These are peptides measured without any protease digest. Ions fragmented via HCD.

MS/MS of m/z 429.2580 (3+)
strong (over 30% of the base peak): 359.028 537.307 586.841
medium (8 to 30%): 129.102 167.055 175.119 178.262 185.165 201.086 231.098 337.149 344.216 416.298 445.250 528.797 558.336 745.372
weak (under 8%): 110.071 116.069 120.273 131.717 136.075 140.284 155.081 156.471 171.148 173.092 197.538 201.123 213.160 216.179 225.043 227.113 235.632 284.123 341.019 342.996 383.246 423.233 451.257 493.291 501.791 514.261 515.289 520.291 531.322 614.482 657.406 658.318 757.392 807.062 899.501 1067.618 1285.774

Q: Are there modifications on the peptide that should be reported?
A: Nope.

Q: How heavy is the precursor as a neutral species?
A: M = (m/z − 1.00728) × 3 = 1284.752 Da.

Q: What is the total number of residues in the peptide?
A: Residue count: 11.

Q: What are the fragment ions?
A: 175.12 [y1], 185.17 [a2], 213.16 [b2], 344.22 [y5²⁺], 416.30 [y3], 501.79 [y8²⁺], 528.80 [y9-NH3²⁺], 531.32 [y4], 537.31 [y9²⁺], 586.84 [y10²⁺]

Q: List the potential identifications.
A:
1) IVATVDRDLKR 99%

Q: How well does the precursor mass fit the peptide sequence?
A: m/z (calc) = 429.2577; error = +0.6 ppm.

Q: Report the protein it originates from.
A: rRNA-processing protein FCF1 homolog (FCF1, Q9Y324), residues 156 to 166.